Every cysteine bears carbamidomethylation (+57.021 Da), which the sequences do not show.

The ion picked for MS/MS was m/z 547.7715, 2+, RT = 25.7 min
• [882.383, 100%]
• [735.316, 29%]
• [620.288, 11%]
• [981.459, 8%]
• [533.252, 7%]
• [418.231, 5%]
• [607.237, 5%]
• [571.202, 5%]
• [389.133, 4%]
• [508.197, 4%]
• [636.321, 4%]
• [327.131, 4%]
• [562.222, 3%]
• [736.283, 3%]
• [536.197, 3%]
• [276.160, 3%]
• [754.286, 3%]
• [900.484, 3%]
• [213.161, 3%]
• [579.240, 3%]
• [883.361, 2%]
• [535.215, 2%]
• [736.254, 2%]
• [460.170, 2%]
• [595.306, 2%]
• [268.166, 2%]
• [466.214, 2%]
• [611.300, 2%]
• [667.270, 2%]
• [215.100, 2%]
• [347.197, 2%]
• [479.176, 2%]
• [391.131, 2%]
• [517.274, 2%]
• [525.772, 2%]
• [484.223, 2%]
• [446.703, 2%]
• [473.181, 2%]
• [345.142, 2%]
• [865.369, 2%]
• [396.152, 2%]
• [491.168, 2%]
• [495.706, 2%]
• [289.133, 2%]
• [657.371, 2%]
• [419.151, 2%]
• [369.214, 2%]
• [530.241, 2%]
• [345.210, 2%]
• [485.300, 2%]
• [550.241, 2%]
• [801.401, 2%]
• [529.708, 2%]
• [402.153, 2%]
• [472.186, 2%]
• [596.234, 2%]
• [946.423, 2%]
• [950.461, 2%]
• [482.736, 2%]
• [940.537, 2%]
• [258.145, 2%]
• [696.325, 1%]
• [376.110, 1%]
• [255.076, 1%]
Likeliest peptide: IVFDSDAAEK (0.99)
Chemical formula: C48H75N11O18
Calculated mass: 1093.5292 Da
Explained intensity: 61%
Protein's organism: Caulobacter vibrioides
Precursor neutral mass: 1093.528 Da
Matched peaks: 213.161 -> b2 | 258.145 -> y2-H2O | 276.160 -> y2 | 345.142 -> internal SDAA | 347.197 -> y3 | 389.133 -> internal DSDA | 418.231 -> y4 | 533.252 -> y5 | 620.288 -> y6 | 735.316 -> y7 | 865.369 -> y8-NH3 | 882.383 -> y8 | 981.459 -> y9

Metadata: Organism(s): Caulobacter vibrioides NA1000. The digesting enzyme was trypsin. Acquisition was done on timsTOF Pro.